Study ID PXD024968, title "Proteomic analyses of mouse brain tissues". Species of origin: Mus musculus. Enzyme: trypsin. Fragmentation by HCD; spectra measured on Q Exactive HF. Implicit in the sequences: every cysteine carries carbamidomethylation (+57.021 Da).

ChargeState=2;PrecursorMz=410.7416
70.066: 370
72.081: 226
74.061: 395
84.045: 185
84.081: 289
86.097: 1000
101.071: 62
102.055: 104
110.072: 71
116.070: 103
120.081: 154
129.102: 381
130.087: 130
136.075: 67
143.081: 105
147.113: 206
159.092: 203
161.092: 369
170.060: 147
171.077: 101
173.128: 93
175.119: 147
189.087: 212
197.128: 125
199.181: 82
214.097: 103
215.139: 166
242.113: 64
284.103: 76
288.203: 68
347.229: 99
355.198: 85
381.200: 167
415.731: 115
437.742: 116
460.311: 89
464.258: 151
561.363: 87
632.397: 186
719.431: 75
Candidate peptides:
* TSATLSIK: very weak, 35%
* TSATLSLK: very weak, 35%
* TSATLTVK: very weak, 30%
Measured neutral mass: 819.469 Da
Fragment annotation (top candidate): 86.097 [imm L/I], 74.061 [a1], 129.102 [y1-H2O], 161.092 [a2], 84.081 [imm K-NH3], 189.087 [b2], 147.113 [y1], 632.397 [y6], 215.139 [internal TL], 130.087 [y1-NH3], 197.128 [internal TL-H2O], 171.077 [b2-H2O], 347.229 [y3], 460.311 [y4], 561.363 [y5], 719.431 [y7], 242.113 [b3-H2O]